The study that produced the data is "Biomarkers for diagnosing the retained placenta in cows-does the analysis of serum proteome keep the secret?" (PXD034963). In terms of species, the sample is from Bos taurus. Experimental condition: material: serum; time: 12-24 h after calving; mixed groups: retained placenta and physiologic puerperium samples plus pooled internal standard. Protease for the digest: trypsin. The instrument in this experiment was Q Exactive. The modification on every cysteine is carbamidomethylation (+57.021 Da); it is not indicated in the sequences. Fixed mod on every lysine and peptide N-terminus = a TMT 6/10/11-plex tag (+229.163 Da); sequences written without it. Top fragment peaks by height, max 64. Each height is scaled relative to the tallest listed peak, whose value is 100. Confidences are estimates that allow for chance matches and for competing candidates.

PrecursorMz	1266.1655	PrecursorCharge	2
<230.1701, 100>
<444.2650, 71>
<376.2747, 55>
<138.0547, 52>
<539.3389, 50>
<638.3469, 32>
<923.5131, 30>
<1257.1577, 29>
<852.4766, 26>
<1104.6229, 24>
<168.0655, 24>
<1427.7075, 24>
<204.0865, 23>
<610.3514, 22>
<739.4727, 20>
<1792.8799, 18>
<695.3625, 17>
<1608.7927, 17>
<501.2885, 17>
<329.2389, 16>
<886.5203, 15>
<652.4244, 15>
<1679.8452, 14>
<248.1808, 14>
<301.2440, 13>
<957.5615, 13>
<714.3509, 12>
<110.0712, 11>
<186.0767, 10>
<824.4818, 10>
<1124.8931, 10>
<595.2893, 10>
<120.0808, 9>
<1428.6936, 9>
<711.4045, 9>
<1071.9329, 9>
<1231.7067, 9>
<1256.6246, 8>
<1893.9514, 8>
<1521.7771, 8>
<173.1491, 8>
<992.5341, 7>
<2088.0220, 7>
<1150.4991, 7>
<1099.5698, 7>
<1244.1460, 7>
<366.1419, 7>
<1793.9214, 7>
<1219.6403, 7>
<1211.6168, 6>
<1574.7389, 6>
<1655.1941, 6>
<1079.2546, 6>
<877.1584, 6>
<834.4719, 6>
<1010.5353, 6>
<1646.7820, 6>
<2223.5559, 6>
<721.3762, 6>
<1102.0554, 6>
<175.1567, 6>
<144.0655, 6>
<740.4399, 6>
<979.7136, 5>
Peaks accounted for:
m/z 110.07: imm(H)
m/z 120.08: imm(F)
m/z 230.17: cleaved tag
m/z 301.24: a1
m/z 329.24: b1
m/z 376.27: y1
m/z 444.27: b2
m/z 501.29: b3
m/z 539.34: y2
m/z 610.35: a4
m/z 638.35: b4
m/z 652.42: y3
m/z 714.35: b12^2+
m/z 721.38: b5-18
m/z 824.48: a6
m/z 834.47: b6-18
m/z 852.48: b6
m/z 886.52: y5
m/z 923.51: b7
m/z 957.56: y6
m/z 992.53: b8-18
m/z 1010.54: b8
m/z 1102.06: y18^2+
m/z 1104.62: y7
m/z 1211.62: b10
m/z 1219.64: y8
m/z 1257.16: prec-18^2+
m/z 1427.71: b12
m/z 1521.78: y11
m/z 1574.74: b13
m/z 1608.79: y12
m/z 1679.85: y13
m/z 1792.88: b15
m/z 1893.95: y15
m/z 2088.02: y17
ID: VDGHTLASSNTDFAFSLYK, 99%
Mods: only the fixed ones | Molecular formula: C109[13C]8H177N25[15N]2O35 | Mass error: +2.2 ppm | Explained intensity: 69% | Bond coverage: 16 of 18 | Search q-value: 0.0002 | Observed mass: 2530.316 Da | Residues the ladder does not order: T5-L6, S9-N10